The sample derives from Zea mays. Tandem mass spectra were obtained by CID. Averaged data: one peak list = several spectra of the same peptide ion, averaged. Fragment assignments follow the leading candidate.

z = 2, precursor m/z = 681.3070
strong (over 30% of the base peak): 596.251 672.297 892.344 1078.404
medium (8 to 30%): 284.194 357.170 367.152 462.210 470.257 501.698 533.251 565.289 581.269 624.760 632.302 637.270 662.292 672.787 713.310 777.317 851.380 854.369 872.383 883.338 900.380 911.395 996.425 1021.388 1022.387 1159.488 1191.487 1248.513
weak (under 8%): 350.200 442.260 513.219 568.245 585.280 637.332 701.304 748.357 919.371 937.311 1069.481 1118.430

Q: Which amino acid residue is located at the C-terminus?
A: Residue: lysine (K).

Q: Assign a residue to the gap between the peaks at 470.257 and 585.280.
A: gap=115.023; residue=aspartate (D); residue mass=115.027

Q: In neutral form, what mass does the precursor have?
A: 1360.599 Da, where the mass equals 2 times (m/z − 1.00728).

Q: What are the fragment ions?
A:
1078.404 y10
892.344 y8
672.297 precursor-H2O 2+
596.251 y11 2+
1248.513 y12
777.317 y7
672.787 precursor-NH3 2+
624.760 y12 2+
533.251 y5
462.210 y4
470.257 b5
662.292 y6
900.380 b9
284.194 b3
1022.387 y9 13C
872.383 a9
1191.487 y11
357.170 internal-GLGE
1021.388 y9
585.280 b6
442.260 a5

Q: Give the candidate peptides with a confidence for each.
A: LGLGEDDEAGEEK [99%]